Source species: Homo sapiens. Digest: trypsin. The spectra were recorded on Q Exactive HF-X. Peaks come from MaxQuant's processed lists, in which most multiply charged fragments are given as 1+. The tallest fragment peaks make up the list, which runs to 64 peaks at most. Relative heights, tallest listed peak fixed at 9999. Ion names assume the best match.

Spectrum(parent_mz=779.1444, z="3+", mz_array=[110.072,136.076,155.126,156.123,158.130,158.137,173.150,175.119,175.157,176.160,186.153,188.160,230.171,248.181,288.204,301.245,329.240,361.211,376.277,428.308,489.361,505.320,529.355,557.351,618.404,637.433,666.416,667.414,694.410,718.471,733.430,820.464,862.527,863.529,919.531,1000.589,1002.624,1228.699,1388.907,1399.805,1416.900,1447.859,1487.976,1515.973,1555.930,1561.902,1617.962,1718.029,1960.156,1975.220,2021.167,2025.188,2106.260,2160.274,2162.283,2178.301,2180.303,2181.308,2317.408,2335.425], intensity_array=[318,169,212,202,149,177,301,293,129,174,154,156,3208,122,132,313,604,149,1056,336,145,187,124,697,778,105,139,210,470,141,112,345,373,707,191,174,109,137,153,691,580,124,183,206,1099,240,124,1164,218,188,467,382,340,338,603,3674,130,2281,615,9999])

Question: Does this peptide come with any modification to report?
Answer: Yes. Modification entry: a TMT 6/10/11-plex tag on the N-terminus, a TMT 6/10/11-plex tag on K2, a TMT 6/10/11-plex tag on K7 and a TMT 6/10/11-plex tag on K13.

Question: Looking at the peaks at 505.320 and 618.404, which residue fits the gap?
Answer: Taking the difference yields 113.084, in agreement with leucine or isoleucine (L/I), residue mass 113.084.

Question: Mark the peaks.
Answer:
  230.17 whole tag
  361.21 b1
  376.28 y1
  505.32 y2
  618.40 y3
  667.41 y8++
  718.47 b2
  733.43 y4
  820.46 y5
  919.53 y6
  1002.62 b5
  1388.91 a7
  1416.90 b7
  1447.86 y9
  1487.98 a8
  1515.97 b8
  1617.96 y11
  1718.03 b10
  1960.16 b12
  1975.22 y12
  2335.43 parent

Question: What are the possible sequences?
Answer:
#1 [TMT6plex]-MK[TMT6plex]GLNGK[TMT6plex]VSDLEK[TMT6plex] [99%]